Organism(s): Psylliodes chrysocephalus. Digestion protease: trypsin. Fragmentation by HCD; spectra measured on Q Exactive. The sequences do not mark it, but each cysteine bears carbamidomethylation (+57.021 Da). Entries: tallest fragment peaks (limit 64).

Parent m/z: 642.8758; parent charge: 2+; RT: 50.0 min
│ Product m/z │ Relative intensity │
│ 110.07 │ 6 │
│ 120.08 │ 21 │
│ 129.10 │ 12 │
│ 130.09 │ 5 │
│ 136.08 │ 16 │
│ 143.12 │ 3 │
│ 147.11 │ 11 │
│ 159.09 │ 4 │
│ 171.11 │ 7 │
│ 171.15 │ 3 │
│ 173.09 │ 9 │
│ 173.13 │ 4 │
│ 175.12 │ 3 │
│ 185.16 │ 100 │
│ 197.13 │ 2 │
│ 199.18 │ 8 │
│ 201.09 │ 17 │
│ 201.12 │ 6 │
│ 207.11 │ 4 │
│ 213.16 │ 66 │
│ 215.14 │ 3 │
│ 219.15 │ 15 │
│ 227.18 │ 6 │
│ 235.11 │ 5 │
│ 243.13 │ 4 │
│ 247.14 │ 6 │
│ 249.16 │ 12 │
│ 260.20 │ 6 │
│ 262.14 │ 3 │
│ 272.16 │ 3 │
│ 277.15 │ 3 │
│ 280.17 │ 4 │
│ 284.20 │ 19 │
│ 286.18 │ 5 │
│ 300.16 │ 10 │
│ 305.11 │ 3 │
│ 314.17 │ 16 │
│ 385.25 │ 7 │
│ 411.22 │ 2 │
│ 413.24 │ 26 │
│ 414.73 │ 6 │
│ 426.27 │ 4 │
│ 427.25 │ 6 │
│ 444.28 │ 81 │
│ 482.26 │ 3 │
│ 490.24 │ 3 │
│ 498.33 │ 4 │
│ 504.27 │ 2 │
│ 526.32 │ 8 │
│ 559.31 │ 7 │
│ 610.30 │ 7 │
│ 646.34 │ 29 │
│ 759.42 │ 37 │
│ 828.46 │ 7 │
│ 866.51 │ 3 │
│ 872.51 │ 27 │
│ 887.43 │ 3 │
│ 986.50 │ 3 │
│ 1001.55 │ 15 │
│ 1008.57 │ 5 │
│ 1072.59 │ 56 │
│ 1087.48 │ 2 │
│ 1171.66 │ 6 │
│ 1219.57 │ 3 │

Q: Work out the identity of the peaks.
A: 147.11 = y1 +K; 260.20 = y2 +L; 444.28 = y4 +PS; 559.31 = y5 +D; 646.34 = y6 +S; 759.42 = y7 +L; 872.51 = y8 +I; 1001.55 = y9 +E; 1072.59 = y10 +A; 1171.66 = y11 +V; 213.16 = b2 +IV; 284.20 = b3 +A; 413.24 = b4 +E; 526.32 = b5 +I; 129.10 = y1-H2O; 130.09 = y1-NH3; 426.27 = y4-H2O; 427.25 = y4-NH3; 185.16 = a2; 385.25 = a4; 498.33 = a5; 143.12 = int(VA-CO); 171.11 = int(VA); 173.09 = int(AE-CO); 173.13 = int(LS-CO); 199.18 = int(IL-CO); 201.09 = int(AE); 201.12 = int(LS); 215.14 = int(EI-CO); 227.18 = int(IL); 243.13 = int(EI); 300.16 = int(VAE); 314.17 = int(AEI)

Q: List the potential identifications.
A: IVAEILSDPSLK
Reliability: confident

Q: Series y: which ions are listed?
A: y1, y2, y4, y5, y6, y7, y8, y9, y10 and y11.

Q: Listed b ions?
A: b2, b3, b4 and b5.

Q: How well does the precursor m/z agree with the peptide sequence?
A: The deviation from the calculated m/z of 642.8741 is +2.6 ppm.